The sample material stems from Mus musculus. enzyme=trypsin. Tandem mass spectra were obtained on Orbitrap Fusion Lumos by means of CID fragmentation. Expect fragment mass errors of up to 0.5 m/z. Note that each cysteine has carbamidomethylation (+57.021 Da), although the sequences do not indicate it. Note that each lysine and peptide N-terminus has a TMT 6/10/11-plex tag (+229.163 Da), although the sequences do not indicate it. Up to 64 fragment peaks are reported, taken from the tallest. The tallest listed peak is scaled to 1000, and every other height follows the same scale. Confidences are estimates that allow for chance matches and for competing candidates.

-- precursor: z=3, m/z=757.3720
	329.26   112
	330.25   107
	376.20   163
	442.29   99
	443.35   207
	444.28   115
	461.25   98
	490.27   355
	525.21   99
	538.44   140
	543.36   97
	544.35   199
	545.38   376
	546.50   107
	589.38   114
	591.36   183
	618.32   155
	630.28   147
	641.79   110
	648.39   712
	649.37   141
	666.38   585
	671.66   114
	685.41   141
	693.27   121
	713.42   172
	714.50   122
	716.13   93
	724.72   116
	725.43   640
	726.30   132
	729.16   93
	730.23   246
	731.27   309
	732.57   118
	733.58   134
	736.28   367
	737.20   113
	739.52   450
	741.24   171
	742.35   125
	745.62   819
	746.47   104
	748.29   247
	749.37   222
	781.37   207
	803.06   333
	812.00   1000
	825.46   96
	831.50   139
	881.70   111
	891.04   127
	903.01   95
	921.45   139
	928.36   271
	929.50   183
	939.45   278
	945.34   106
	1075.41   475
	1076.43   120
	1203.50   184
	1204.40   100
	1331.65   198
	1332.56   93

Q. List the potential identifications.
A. {"EMQYFM(+15.99)QQW(+3.99)TGTNK": "90%"}

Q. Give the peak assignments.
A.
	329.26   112 [unknown]
	330.25   107 [unknown]
	376.20   163 [y1]
	442.29   99 [unknown]
	443.35   207 [unknown]
	444.28   115 [unknown]
	461.25   98 [unknown]
	490.27   355 [y2]
	525.21   99 [unknown]
	538.44   140 [unknown]
	543.36   97 [unknown]
	544.35   199 [unknown]
	545.38   376 [unknown]
	546.50   107 [unknown]
	589.38   114 [y8-H2O++]
	591.36   183 [y3]
	618.32   155 [b3]
	630.28   147 [unknown]
	641.79   110 [unknown]
	648.39   712 [y4]
	649.37   141 [y4 M+1]
	666.38   585 [b8++]
	671.66   114 [y9++]
	685.41   141 [unknown]
	693.27   121 [unknown]
	713.42   172 [unknown]
	714.50   122 [unknown]
	716.13   93 [unknown]
	724.72   116 [unknown]
	725.43   640 [unknown]
	726.30   132 [unknown]
	729.16   93 [unknown]
	730.23   246 [unknown]
	731.27   309 [unknown]
	732.57   118 [unknown]
	733.58   134 [unknown]
	736.28   367 [y10-H2O++]
	737.20   113 [unknown]
	739.52   450 [unknown]
	741.24   171 [unknown]
	742.35   125 [unknown]
	745.62   819 [y10++]
	746.47   104 [unknown]
	748.29   247 [unknown]
	749.37   222 [y5]
	781.37   207 [b4]
	803.06   333 [b10-H2O++]
	812.00   1000 [b10++]
	825.46   96 [unknown]
	831.50   139 [b11-H2O++]
	881.70   111 [unknown]
	891.04   127 [y12++ or b12++]
	903.01   95 [unknown]
	921.45   139 [y6-H2O]
	928.36   271 [b5]
	929.50   183 [b5 M+1]
	939.45   278 [y6]
	945.34   106 [unknown]
	1075.41   475 [b6]
	1076.43   120 [b6 M+1]
	1203.50   184 [b7]
	1204.40   100 [b7 M+1]
	1331.65   198 [b8]
	1332.56   93 [b8 M+1]

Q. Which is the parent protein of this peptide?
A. Microtubule-associated protein 1B (Map1b, P14873), residues 433 to 446.

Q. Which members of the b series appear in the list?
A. b3, b4, b5, b6, b7, b8 and b10.